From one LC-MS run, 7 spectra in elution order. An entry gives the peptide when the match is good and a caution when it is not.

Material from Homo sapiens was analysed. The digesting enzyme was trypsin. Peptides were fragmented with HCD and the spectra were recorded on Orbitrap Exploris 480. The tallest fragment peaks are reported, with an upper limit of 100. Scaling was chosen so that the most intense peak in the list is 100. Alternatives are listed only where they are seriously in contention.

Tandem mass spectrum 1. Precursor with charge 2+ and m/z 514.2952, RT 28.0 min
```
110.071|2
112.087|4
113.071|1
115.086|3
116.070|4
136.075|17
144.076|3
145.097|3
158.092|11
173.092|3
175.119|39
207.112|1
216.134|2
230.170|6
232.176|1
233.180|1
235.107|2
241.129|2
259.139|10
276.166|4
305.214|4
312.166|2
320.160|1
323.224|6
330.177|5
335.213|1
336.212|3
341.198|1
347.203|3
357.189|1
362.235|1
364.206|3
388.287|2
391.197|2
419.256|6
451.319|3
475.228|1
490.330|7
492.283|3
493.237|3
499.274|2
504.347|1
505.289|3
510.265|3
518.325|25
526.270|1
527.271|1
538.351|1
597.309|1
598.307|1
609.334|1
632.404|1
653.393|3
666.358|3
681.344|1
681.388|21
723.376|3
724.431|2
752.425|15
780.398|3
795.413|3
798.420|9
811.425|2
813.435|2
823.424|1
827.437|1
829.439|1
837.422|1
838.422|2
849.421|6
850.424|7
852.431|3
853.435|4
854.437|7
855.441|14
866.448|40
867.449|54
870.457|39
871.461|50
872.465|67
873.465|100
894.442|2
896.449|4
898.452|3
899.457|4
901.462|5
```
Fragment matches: 112.087 -> R-NH3 immonium; 136.075 -> Y immonium; 158.092 -> y1-NH3; 175.119 -> y1; 259.139 -> y2-NH3; 276.166 -> y2; 305.214 -> tag ion; 320.160 -> internal-GVY; 330.177 -> y3-NH3; 347.203 -> y3; 362.235 -> b1; 391.197 -> internal-GVYA; 419.256 -> b2; 490.330 -> a3; 493.237 -> y4-NH3; 505.289 -> prec-H2O²⁺; 510.265 -> y4; 518.325 -> b3; 609.334 -> y5; 653.393 -> a4; 666.358 -> y6; 681.388 -> b4; 724.431 -> a5; 752.425 -> b5
Candidates:
#1 (+304.21)-GGVYATR | almost certain, 99%
Error: -2.4 ppm
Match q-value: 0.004
Order not shown by the fragments: none

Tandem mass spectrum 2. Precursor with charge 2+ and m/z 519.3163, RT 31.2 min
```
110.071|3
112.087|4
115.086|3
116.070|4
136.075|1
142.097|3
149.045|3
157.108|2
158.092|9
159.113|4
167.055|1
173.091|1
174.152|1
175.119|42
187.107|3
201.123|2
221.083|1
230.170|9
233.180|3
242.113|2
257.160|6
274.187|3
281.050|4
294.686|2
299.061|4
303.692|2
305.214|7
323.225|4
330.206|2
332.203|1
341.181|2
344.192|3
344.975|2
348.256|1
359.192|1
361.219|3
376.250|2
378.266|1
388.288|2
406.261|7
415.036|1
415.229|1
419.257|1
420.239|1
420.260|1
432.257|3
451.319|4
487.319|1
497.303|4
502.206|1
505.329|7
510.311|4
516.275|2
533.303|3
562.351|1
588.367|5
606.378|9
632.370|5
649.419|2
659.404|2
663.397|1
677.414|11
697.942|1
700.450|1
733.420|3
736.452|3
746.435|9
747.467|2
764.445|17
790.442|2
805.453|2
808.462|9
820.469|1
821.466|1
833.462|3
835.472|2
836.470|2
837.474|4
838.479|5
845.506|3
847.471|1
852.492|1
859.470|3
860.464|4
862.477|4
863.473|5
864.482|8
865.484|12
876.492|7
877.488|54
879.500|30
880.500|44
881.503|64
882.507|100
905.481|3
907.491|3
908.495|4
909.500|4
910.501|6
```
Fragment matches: 112.087 -> R-NH3 immonium; 157.108 -> y1-H2O; 158.092 -> y1-NH3; 175.119 -> y1; 257.160 -> y2-NH3; 274.187 -> y2; 305.214 -> tag ion; 344.192 -> y3-NH3; 359.192 -> internal-VTAS; 361.219 -> y3; 378.266 -> a1; 406.261 -> b1; 415.229 -> y4-NH3; 432.257 -> y4; 487.319 -> b2-H2O; 505.329 -> b2; 510.311 -> prec-H2O²⁺; 516.275 -> y5-NH3; 533.303 -> y5; 588.367 -> b3-H2O; 606.378 -> b3; 632.370 -> y6; 649.419 -> a4; 659.404 -> b4-H2O; 677.414 -> b4; 736.452 -> a5; 746.435 -> b5-H2O; 764.445 -> b5; 845.506 -> b6-H2O
Candidates:
#1 (+304.21)-TVTASVR | almost certain, 99%
Error: -2.0 ppm
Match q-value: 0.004
Order not shown by the fragments: none

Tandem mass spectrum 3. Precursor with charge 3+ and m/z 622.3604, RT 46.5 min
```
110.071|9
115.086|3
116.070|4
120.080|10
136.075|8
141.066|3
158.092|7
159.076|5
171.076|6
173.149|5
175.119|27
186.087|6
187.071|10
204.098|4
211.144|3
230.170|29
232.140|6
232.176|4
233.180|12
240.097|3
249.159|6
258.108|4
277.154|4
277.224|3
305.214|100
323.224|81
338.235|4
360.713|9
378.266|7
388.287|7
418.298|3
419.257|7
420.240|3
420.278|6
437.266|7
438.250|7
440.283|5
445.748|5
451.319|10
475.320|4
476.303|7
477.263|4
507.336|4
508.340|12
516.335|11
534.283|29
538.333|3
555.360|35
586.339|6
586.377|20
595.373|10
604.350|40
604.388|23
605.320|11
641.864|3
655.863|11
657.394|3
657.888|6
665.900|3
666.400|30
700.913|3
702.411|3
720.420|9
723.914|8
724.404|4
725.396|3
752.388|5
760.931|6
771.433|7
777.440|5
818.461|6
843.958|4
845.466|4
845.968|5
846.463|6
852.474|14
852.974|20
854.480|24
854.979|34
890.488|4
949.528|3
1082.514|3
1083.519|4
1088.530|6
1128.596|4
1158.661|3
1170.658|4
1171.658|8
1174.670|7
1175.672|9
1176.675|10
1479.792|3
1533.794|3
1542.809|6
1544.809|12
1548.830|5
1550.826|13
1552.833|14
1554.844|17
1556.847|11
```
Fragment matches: 158.092 -> y1-NH3; 175.119 -> y1; 232.140 -> y2; 305.214 -> tag ion; 419.257 -> b1; 534.283 -> b2; 538.333 -> y5-NH3; 555.360 -> y5; 655.863 -> b6²⁺; 657.394 -> y9-H2O²⁺; 657.888 -> y9-NH3²⁺; 666.400 -> y9²⁺; 723.914 -> y10²⁺; 760.931 -> b8²⁺; 771.433 -> y7
Candidates:
#1 (+304.21)-NN(+0.98)QK(+304.21)SEPLIGR | almost certain, 98%
Error: -3.7 ppm
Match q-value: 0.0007
Order not shown by the fragments: Q3-K4, S5-E6, P7-L8

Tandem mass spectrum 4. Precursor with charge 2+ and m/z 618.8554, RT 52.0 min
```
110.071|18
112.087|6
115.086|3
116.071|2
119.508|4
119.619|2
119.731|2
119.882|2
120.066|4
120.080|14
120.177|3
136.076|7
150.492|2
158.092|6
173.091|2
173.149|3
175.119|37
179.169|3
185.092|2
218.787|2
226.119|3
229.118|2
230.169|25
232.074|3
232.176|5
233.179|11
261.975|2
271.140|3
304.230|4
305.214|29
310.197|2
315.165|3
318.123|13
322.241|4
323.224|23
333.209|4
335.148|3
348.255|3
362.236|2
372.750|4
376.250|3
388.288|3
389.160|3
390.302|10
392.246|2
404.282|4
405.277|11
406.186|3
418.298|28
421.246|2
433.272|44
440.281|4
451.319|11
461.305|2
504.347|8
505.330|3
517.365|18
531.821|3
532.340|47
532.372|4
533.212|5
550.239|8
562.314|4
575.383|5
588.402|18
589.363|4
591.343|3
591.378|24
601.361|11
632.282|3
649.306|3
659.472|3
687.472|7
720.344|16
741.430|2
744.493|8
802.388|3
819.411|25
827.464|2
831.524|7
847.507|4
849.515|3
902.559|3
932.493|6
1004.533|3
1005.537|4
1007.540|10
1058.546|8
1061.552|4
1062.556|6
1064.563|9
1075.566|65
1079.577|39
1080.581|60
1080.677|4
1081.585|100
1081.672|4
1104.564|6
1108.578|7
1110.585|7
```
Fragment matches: 112.087 -> R-NH3 immonium; 158.092 -> y1-NH3; 175.119 -> y1; 305.214 -> tag ion; 315.165 -> internal-AVGS; 318.123 -> y2-NH3; 335.148 -> y2; 389.160 -> y3-NH3; 390.302 -> a1; 406.186 -> y3; 418.298 -> b1; 517.365 -> b2; 533.212 -> y5-NH3; 550.239 -> y5; 588.402 -> b3; 632.282 -> y6-NH3; 649.306 -> y6; 659.472 -> a4; 687.472 -> b4; 720.344 -> y7; 744.493 -> b5; 802.388 -> y8-NH3; 819.411 -> y8; 831.524 -> b6; 902.559 -> b7
Candidates:
#1 (+304.21)-LVAVGSAC(+57.02)R | almost certain, 99%
Error: -1.5 ppm
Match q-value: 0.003
Order not shown by the fragments: none

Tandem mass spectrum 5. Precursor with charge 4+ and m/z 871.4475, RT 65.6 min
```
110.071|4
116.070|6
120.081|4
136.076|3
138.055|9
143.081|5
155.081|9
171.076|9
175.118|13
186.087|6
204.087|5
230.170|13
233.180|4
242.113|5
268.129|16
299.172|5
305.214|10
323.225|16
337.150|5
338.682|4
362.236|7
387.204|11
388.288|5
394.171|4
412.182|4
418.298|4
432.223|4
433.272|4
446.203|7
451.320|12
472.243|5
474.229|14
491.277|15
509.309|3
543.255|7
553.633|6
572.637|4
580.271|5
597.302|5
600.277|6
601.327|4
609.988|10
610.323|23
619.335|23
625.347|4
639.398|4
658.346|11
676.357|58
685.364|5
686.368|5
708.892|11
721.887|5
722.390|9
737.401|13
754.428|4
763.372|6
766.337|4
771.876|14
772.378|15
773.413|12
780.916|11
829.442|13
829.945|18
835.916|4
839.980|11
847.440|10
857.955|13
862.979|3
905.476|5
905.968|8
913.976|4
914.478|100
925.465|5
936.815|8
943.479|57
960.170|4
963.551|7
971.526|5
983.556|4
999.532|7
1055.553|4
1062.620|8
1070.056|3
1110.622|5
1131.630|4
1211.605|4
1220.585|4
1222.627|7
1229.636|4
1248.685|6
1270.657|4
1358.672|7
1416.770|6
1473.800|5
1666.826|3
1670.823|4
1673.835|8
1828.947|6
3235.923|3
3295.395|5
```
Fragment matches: 120.081 -> F immonium; 143.081 -> internal-P(+15.99)G-CO; 155.081 -> internal-GP; 171.076 -> internal-P(+15.99)G; 175.118 -> y1; 186.087 -> internal-QG; 242.113 -> internal-GPS; 268.129 -> internal-GPP(+15.99); 299.172 -> internal-QGL; 305.214 -> tag ion; 362.236 -> b1; 412.182 -> internal-EQGP; 446.203 -> internal-P(+15.99)GFQ; 474.229 -> y4; 491.277 -> b2; 543.255 -> internal-PP(+15.99)GFQ; 600.277 -> internal-PP(+15.99)GFQG; 601.327 -> b3-H2O; 609.988 -> y16³⁺; 619.335 -> b3; 658.346 -> b4-H2O; 676.357 -> b4; 708.892 -> y11²⁺; 737.401 -> y12²⁺; 773.413 -> b5; 780.916 -> y13²⁺; 829.442 -> y14²⁺; 829.945 -> y14²⁺ isotope; 847.440 -> y23³⁺; 857.955 -> y15²⁺; 905.476 -> y16-H2O²⁺; 905.968 -> y16-NH3²⁺; 914.478 -> y16²⁺; 925.465 -> b7-H2O; 943.479 -> b7; 963.551 -> y6; 999.532 -> y18²⁺; 1062.620 -> y7; 1248.685 -> y9; 1270.657 -> y23²⁺; 1416.770 -> y11; 1473.800 -> y12
Candidates:
#1 (+304.21)-GEQGPP(+15.99)GPP(+15.99)GFQGLP(+15.99)GPSGPAGEVGK(+304.21)P(+15.99)GER | more likely than not, 70%
#2 (+304.21)-GEQGPP(+15.99)GP(+15.99)PGFQGLP(+15.99)GPSGPAGEVGK(+304.21)P(+15.99)GER | less likely, 5%

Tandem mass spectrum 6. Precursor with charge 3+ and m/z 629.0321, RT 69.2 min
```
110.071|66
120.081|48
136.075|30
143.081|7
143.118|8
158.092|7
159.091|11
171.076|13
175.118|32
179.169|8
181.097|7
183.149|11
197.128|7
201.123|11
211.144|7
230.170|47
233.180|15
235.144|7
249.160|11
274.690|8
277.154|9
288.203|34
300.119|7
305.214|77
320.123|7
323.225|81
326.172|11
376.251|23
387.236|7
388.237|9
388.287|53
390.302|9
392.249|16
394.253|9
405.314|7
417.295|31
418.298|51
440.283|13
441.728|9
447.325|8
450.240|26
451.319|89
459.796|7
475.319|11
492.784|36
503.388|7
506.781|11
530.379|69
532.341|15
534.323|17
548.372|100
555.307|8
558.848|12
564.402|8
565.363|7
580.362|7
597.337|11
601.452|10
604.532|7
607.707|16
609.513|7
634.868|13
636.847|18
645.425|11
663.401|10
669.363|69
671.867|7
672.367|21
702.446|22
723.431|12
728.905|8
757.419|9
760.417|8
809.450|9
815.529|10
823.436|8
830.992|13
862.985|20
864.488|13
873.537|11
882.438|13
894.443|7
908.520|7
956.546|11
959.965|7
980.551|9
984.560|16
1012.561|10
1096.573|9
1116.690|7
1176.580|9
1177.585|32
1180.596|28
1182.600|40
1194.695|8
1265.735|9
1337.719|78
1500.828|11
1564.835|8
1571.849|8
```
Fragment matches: 120.081 -> F immonium; 274.690 -> y2²⁺; 305.214 -> tag ion; 326.172 -> internal-PLD; 441.728 -> b4-NH3²⁺; 450.240 -> b4²⁺; 451.319 -> y1; 506.781 -> b5²⁺; 548.372 -> y2; 555.307 -> b6²⁺; 663.401 -> y3; 669.363 -> b8²⁺; 873.537 -> y5; 882.438 -> b4-NH3; 984.560 -> a5; 1012.561 -> b5; 1337.719 -> b8
Candidates:
#1 (+304.21)-RFQM(+31.99)IPLDPK(+304.21) | highly likely, 90%
Error: -2.3 ppm
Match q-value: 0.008
Order not shown by the fragments: R1-M4

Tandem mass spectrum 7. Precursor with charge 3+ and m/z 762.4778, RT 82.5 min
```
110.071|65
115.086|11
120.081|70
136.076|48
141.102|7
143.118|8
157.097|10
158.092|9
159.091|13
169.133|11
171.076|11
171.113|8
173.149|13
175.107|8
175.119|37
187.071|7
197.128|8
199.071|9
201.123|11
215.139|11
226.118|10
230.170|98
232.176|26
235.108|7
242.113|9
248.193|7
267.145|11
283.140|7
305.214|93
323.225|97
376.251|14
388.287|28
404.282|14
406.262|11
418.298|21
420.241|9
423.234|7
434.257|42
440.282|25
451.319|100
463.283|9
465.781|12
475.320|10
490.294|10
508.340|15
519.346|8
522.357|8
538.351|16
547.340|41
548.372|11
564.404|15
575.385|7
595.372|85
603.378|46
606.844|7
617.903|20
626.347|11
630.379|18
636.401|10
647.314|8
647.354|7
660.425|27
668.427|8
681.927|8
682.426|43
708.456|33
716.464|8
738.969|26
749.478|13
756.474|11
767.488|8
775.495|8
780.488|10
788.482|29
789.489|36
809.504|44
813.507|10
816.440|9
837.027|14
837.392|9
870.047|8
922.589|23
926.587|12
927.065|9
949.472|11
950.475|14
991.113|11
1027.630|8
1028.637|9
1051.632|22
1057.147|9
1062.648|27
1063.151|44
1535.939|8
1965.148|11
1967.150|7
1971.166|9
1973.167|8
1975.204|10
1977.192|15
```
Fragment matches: 305.214 -> tag ion; 406.262 -> a1; 434.257 -> b1; 451.319 -> y1; 519.346 -> a2; 538.351 -> y2; 547.340 -> b2; 595.372 -> y3; 660.425 -> b3; 682.426 -> b6²⁺; 708.456 -> y4; 738.969 -> b7²⁺; 749.478 -> y8²⁺; 756.474 -> prec-H2O³⁺; 780.488 -> b8-H2O²⁺; 788.482 -> b4; 789.489 -> b8²⁺; 809.504 -> y5; 813.507 -> y9²⁺; 837.027 -> b9-H2O²⁺; 870.047 -> y10²⁺; 922.589 -> y6; 926.587 -> y11²⁺
Candidates:
#1 (+304.21)-ELIQK(+304.21)E(+14.02)LTIGSK(+304.21) | highly likely, 85%
Error: -3.1 ppm
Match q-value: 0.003
Order not shown by the fragments: K5-E6